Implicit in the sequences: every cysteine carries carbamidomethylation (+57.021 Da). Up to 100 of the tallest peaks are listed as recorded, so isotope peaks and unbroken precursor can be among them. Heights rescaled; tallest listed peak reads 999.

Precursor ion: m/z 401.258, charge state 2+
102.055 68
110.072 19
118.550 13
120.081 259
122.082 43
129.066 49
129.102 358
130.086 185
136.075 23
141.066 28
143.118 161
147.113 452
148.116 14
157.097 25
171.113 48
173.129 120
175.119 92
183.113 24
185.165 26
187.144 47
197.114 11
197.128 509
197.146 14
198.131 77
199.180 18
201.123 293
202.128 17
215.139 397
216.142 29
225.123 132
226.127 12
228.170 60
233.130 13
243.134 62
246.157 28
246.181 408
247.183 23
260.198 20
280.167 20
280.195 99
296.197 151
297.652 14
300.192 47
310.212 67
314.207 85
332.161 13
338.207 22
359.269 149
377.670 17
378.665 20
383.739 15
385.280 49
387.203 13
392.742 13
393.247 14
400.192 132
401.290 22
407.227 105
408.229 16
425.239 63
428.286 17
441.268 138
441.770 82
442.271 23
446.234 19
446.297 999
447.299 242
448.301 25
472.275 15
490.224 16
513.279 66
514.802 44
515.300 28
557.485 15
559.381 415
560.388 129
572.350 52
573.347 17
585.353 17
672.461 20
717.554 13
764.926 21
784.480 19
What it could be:
- ELISLVK (confidence 0.99)
Mods: none | Bonds covered: 6 of 6 | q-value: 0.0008 | Protein: Telomere-associated protein RIF1 (Rif1, Q6PR54) | Position in protein: 500-506 | Taxon: Mus musculus | Measured neutral mass: 800.501 Da
Fragment annotation: 446.297: y4, 147.113: y1, 559.381: y5, 246.181: y2, 215.139: a2, 129.102: y1-H2O, 201.123: IS internal, 447.299: y4 M+1, 130.086: y1-NH3, 296.197: LIS-H2O internal, 359.269: y3, 225.123: b2-H2O, 560.388: y5 M+1, 173.129: IS-CO internal, 280.195: y5^2, 314.207: LIS internal, 102.055: a1, 425.239: b4-H2O, 243.134: b2, 228.170: y2-H2O, 300.192: SLV internal, 216.142: a2 M+1, 448.301: y4 M+2, 183.113: IS-H2O internal, 247.183: y2 M+1, 338.207: b3-H2O, 672.461: y6, 428.286: y4-H2O, 202.128: IS internal M+1, 148.116: y1 M+1, 392.742: parent-NH3^2, 226.127: b2-H2O M+1

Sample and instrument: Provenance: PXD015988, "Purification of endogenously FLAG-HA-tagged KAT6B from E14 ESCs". In terms of species, the sample is from Mus musculus. Digestion protease: trypsin. The fragmentation method was HCD, and the measurements were made on Orbitrap Fusion Lumos.